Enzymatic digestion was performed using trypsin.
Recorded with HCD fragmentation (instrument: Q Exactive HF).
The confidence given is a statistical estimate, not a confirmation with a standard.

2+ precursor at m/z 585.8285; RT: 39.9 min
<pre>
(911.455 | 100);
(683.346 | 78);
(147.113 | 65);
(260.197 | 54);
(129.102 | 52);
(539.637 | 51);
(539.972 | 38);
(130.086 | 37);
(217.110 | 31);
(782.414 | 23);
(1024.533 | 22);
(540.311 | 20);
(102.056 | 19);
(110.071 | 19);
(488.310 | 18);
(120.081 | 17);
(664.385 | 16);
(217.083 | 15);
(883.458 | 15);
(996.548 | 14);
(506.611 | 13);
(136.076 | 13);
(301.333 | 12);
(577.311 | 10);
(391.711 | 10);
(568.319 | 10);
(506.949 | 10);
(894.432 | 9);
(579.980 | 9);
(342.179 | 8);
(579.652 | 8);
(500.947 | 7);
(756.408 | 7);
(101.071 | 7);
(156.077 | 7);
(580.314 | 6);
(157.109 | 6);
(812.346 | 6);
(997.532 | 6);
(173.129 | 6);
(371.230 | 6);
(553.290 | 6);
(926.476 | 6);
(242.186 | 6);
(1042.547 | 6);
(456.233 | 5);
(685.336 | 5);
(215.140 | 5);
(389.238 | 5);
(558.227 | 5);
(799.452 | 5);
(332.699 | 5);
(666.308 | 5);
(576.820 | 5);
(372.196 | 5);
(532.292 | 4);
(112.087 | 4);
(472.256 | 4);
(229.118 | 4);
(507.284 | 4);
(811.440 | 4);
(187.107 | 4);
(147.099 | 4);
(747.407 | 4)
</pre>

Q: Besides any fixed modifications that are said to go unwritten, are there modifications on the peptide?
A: No, there is none to report.

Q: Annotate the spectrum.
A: 147.113 -> y1 | 260.197 -> y2 | 389.238 -> y3 | 488.310 -> y4 | 799.452 -> y7 | 372.196 -> b3 | 568.319 -> b5 | 683.346 -> b6 | 342.179 -> b6++ | 782.414 -> b7 | 391.711 -> b7++ | 911.455 -> b8 | 456.233 -> b8++ | 1024.533 -> b9 | 129.102 -> y1-H2O | 130.086 -> y1-NH3 | 242.186 -> y2-H2O | 371.230 -> y3-H2O | 894.432 -> b8-NH3 | 883.458 -> a8 | 996.548 -> a9 | 576.820 -> p-H2O++ | 577.311 -> p-NH3++ | 229.118 -> internal-VE | 101.071 -> imm Q | 102.056 -> imm E | 112.087 -> imm R-NH3

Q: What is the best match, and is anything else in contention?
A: RQSPVDVELK
Reliability: 99%